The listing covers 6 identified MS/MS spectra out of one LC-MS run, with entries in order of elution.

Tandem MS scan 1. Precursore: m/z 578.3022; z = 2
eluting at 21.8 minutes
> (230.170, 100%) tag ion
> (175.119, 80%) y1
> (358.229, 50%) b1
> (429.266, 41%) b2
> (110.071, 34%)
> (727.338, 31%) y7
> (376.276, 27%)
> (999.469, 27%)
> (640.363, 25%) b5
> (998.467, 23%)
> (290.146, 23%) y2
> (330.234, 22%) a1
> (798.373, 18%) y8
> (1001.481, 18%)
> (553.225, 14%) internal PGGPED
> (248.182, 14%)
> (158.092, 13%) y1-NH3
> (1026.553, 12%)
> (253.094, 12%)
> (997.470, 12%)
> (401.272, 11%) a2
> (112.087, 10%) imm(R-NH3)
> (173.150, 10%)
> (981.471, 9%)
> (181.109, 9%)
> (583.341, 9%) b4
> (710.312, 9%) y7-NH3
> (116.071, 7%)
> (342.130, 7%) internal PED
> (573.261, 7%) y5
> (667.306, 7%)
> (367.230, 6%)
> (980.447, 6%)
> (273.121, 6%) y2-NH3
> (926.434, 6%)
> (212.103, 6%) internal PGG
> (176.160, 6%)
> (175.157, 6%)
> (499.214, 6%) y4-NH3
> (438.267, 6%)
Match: [+229.1629]-QAPGGPEDR
Est. probability: 99%
Could also be: none found
Error: +1.3 ppm
Bond coverage: 6 of 8
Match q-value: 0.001
Species: Homo sapiens
Order taken from the database: P3-G4, P6-E7

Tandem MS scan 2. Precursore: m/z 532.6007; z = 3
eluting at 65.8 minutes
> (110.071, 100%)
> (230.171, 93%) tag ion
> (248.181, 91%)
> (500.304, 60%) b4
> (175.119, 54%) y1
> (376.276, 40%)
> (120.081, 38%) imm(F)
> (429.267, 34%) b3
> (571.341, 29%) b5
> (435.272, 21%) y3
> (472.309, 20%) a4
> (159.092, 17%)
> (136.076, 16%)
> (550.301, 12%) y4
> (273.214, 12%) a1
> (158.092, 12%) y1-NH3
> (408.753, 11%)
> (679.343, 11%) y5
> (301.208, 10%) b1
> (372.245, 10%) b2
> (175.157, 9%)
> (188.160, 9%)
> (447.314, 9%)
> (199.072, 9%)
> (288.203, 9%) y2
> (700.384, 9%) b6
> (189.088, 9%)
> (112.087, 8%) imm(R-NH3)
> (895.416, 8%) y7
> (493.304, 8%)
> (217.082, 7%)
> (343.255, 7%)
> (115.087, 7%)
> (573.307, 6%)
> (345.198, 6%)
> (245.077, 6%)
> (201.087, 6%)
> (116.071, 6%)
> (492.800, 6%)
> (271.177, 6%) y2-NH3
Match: [+229.1629]-AAGAAESEEDFLR at M+1
Est. probability: 90%
Could also be: none found
Bond coverage: 11 of 12
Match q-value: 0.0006
Species: Homo sapiens
Order taken from the database: S7-E8

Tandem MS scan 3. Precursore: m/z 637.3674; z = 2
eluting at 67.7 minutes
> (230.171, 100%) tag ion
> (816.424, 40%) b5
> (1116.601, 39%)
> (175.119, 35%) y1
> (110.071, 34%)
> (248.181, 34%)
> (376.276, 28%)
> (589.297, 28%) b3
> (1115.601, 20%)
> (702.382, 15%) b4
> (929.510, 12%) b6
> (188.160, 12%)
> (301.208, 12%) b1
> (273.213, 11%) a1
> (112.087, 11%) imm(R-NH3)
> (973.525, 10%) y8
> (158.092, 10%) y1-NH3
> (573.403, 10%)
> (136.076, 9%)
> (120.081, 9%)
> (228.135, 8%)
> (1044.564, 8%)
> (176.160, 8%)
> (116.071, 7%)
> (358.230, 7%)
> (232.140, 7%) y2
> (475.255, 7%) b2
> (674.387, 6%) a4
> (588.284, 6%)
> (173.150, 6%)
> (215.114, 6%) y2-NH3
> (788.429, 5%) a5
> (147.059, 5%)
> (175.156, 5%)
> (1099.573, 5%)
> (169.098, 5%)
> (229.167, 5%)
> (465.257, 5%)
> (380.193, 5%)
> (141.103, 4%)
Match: [+229.1629]-AC[+71.0371]NLNLIGR
Est. probability: 90%
Could also be: none found
Species: Homo sapiens

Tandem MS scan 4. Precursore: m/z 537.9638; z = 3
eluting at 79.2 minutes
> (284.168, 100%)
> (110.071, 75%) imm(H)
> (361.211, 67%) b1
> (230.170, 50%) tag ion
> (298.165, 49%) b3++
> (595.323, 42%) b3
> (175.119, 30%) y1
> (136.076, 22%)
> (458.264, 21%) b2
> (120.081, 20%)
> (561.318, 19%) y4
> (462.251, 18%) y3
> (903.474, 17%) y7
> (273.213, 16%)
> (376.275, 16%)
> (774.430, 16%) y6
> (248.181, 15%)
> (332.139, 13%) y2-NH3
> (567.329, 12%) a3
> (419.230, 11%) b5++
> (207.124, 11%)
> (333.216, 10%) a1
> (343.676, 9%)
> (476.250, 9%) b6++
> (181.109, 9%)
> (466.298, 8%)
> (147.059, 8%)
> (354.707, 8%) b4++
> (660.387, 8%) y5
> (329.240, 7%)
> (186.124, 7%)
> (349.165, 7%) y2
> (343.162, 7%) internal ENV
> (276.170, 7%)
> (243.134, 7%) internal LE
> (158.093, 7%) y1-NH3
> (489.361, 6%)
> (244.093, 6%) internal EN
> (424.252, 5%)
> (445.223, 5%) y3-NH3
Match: [+229.1629]-MPHLENVVLC[+71.0371]R at M+1
Est. probability: 90%
Could also be: none found
Species: Homo sapiens

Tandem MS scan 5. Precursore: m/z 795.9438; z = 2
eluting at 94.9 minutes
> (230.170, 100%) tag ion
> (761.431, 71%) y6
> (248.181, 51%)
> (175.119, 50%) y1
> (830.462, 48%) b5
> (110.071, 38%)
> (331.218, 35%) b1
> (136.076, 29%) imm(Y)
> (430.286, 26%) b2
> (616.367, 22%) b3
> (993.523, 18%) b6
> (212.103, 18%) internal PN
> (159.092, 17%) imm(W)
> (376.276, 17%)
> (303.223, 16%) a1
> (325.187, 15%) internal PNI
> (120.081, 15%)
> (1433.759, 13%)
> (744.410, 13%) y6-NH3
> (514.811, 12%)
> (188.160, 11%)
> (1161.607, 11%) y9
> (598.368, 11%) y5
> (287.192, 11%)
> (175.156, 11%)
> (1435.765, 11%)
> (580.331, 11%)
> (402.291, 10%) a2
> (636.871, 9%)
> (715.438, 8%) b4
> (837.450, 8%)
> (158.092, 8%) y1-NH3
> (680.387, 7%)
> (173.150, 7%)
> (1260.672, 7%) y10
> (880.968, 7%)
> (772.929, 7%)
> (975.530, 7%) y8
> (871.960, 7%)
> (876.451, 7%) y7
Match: [+229.1629]-TVWVDYPNIVR
Est. probability: 99%
Could also be: none found
Error: -2.4 ppm
Bond coverage: 7 of 10
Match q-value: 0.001
Species: Homo sapiens
Order taken from the database: P7-V10

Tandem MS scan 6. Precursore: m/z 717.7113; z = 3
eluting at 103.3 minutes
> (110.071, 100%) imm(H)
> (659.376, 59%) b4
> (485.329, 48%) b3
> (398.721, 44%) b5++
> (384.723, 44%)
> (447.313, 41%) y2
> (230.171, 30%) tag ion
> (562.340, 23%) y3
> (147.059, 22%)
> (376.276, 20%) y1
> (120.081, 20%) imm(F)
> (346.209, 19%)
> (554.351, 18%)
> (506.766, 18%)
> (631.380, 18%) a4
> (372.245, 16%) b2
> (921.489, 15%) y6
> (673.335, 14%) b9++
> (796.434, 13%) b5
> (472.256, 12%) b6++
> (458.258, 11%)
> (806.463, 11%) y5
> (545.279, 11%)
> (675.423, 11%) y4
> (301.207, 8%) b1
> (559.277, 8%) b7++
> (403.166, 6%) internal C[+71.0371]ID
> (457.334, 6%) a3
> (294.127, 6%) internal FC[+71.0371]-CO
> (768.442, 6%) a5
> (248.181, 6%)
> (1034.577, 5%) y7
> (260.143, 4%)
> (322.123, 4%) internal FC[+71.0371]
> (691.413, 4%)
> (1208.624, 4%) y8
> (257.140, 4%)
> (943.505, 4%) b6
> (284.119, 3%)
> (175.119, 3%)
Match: [+229.1629]-AALC[+71.0371]HFC[+71.0371]IDMLN[+0.9840]AK[+229.1629]
Est. probability: 90%
Could also be: none found
Species: Homo sapiens

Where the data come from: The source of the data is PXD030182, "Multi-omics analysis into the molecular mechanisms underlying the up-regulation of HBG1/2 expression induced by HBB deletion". The sample comes from Homo sapiens. Experimental condition: strain: HUDEP2; material: cells; mixed conditions: wild type and HBB knockout. Digested with trypsin. Setup: LTQ Orbitrap, HCD.